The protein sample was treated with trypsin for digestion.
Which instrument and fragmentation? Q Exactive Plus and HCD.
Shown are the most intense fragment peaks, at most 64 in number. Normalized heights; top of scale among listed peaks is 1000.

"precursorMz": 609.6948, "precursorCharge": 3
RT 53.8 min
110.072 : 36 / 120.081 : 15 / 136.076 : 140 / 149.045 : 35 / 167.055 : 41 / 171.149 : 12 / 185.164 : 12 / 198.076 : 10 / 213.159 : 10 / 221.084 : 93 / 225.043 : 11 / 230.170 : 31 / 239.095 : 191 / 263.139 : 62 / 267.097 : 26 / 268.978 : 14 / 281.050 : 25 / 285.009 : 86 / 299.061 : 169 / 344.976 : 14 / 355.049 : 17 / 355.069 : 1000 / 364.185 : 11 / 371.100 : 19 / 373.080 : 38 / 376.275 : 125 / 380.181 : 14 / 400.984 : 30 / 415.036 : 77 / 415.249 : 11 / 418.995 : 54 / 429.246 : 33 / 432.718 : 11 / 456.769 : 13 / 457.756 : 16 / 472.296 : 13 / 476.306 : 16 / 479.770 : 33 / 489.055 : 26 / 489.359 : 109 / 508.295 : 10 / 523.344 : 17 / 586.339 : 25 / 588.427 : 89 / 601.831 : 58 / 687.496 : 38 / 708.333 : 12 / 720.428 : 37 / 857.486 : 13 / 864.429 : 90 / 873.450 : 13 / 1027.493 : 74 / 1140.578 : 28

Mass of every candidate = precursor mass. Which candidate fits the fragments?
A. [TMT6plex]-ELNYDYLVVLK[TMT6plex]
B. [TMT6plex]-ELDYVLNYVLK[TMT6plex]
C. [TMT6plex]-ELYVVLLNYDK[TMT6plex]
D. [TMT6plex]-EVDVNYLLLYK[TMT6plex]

Answer: A

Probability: 0.99
Fragment matches: 136.076 = Y immonium, 230.170 = tag ion, 376.275 = y1, 472.296 = b2, 489.359 = y2, 586.339 = b3, 588.427 = y3, 687.496 = y4, 864.429 = b5, 1027.493 = b6, 1140.578 = b7